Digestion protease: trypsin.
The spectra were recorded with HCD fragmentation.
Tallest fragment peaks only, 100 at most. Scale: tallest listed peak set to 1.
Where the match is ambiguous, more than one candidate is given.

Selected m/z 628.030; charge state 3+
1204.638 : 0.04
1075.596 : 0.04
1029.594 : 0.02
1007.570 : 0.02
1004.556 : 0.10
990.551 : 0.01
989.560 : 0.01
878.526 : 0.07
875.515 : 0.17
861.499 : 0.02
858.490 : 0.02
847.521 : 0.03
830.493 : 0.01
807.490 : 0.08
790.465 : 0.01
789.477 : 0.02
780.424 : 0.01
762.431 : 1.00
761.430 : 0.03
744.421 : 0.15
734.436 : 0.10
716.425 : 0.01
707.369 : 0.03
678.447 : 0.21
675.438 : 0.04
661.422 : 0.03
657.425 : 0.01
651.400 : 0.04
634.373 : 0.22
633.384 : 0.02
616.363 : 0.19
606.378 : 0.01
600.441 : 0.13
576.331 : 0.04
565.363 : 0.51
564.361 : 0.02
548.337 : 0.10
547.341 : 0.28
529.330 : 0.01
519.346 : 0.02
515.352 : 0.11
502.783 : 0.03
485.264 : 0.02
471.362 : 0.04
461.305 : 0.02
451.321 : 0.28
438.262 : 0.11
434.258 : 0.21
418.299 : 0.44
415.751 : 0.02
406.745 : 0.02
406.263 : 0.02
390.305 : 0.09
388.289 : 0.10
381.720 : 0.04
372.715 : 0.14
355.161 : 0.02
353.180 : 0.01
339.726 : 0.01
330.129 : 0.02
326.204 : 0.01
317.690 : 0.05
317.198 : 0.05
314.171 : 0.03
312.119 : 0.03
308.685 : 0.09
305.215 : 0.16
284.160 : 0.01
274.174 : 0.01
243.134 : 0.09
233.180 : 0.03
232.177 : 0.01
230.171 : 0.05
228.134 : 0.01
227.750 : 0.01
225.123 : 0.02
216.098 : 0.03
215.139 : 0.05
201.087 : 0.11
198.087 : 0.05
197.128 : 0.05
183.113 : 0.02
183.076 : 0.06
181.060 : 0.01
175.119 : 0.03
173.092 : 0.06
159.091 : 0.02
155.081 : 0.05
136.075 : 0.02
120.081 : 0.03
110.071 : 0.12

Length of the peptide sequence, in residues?
The peptide is 11 residues long.

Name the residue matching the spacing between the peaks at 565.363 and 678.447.
A residue mass of 113.084, that of leucine or isoleucine (L/I), matches the observed gap of 113.084.

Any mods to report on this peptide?
Yes, namely a TMTpro tag on the N-terminus and a TMTpro tag on K11.

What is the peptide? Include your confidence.
(tmtpro)-ELSQIEAELNK(tmtpro) - high, 99%

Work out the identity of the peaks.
[(173.092, "EA-CO internal"), (183.076, "EA-H2O internal"), (198.087, "SQ-H2O internal"), (201.087, "EA internal"), (215.139, "IE-CO internal"), (216.098, "SQ internal"), (225.123, "IE-H2O internal"), (228.134, "LN internal"), (243.134, "IE internal"), (305.215, "cleaved tag"), (312.119, "EAE-H2O internal"), (314.171, "IEA internal"), (330.129, "EAE internal"), (339.726, "y3++"), (406.263, "a1"), (434.258, "b1"), (451.321, "y1"), (519.346, "a2"), (529.330, "b2-H2O"), (547.341, "b2"), (548.337, "y2-NH3"), (565.363, "y2"), (606.378, "a3"), (616.363, "b3-H2O"), (634.373, "b3"), (661.422, "y3-NH3"), (678.447, "y3"), (734.436, "a4"), (744.421, "b4-H2O"), (762.431, "b4"), (789.477, "y4-H2O"), (790.465, "y4-NH3"), (807.490, "y4"), (847.521, "a5"), (858.490, "b5-NH3"), (861.499, "y5-NH3"), (875.515, "b5"), (878.526, "y5"), (989.560, "y6-H2O"), (990.551, "y6-NH3"), (1004.556, "b6"), (1007.570, "y6"), (1075.596, "b7"), (1204.638, "b8")]